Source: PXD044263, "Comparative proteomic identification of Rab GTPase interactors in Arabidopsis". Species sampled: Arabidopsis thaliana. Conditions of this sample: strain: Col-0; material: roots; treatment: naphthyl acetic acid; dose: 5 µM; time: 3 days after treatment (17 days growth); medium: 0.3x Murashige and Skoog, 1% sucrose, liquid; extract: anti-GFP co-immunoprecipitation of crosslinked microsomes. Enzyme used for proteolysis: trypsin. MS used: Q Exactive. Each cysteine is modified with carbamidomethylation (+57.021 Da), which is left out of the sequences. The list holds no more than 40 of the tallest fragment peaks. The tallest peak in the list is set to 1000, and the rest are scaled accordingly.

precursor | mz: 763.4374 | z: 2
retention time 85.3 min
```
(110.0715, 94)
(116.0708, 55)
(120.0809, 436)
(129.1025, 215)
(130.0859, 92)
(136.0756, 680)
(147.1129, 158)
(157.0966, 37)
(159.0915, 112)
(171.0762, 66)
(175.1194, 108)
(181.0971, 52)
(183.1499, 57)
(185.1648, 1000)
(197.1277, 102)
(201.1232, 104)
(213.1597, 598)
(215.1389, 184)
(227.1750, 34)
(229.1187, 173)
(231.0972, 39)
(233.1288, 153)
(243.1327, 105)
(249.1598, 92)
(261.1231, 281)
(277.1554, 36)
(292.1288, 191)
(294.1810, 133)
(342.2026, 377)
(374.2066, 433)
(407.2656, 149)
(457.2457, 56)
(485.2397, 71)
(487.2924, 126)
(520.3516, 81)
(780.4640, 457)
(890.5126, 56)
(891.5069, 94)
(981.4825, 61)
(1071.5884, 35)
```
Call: LVELYQPYLLFK
Probability: 99%
Modifications: none; Formula: C77H116N14O18; Theoretical neutral mass: 1524.8592 Da; Precursor error: +0.7 ppm; Share of listed intensity explained: 84%; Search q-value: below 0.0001; Residues the ladder does not order: L1-V2, Y5-Q6, P7-Y8
Annotation:
immonium F: 120.0809
y1-H2O: 129.1025
y1-NH3: 130.0859
immonium Y: 136.0756
y1: 147.1129
a2: 185.1648
internal VE-CO: 201.1232
b2: 213.1597
internal EL-CO: 215.1389
internal LL: 227.1750
internal VE: 229.1187
internal PY-CO: 233.1288
internal EL: 243.1327
internal PY: 261.1231
y2-NH3: 277.1554
internal YQ: 292.1288
y2: 294.1810
b3: 342.2026
internal PYL: 374.2066
y3: 407.2656
internal PYLL: 487.2924
y4: 520.3516
y6: 780.4640
y8: 1071.5884